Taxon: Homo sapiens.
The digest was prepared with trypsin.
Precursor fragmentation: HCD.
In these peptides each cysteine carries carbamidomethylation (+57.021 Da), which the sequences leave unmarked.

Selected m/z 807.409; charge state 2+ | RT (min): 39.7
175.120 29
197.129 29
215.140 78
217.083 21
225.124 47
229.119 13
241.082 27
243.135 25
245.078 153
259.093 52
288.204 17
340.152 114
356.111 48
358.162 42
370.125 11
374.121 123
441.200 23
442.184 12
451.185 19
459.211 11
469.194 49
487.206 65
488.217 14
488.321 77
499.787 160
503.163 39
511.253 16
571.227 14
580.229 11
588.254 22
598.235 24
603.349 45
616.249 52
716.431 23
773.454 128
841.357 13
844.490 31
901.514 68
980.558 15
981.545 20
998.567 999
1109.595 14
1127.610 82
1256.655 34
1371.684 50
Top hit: ELDQ[Deamidated]EPGAGLDSLIR, 99%
Modified residues: deamidation on Q4 | Elemental formula: C68H112N18O27 | Monoisotopic mass: 1612.7944 Da | Matched intensity: 94% | Cleavages seen: 12 of 14 | Organism: Homo sapiens | Observed mass: 1612.803 Da | Order not fixed by the main ion series: E1-L2, S12-L13
Peak labels:
175.120 29 y1
197.129 29 none
215.140 78 a2
217.083 21 int(DQ[Deamidated]-CO)
225.124 47 b2-H2O
229.119 13 int(LD)
241.082 27 int(Q[Deamidated]E-H2O)
243.135 25 b2
245.078 153 int(DQ[Deamidated])
259.093 52 int(Q[Deamidated]E)
288.204 17 y2
340.152 114 b3-H2O
356.111 48 int(DQ[Deamidated]E-H2O)
358.162 42 b3
370.125 11 none
374.121 123 int(DQ[Deamidated]E)
441.200 23 none
442.184 12 none
451.185 19 none
459.211 11 a4
469.194 49 b4-H2O
487.206 65 b4
488.217 14 none
488.321 77 y4
499.787 160 y10^2
503.163 39 none
511.253 16 int(PGAGLD)
571.227 14 none
580.229 11 none
588.254 22 a5
598.235 24 b5-H2O
603.349 45 y5
616.249 52 b5
716.431 23 y6
773.454 128 y7
841.357 13 b8
844.490 31 y8
901.514 68 y9
980.558 15 y10-H2O
981.545 20 y10-NH3
998.567 999 y10
1109.595 14 y11-H2O
1127.610 82 y11
1256.655 34 y12
1371.684 50 y13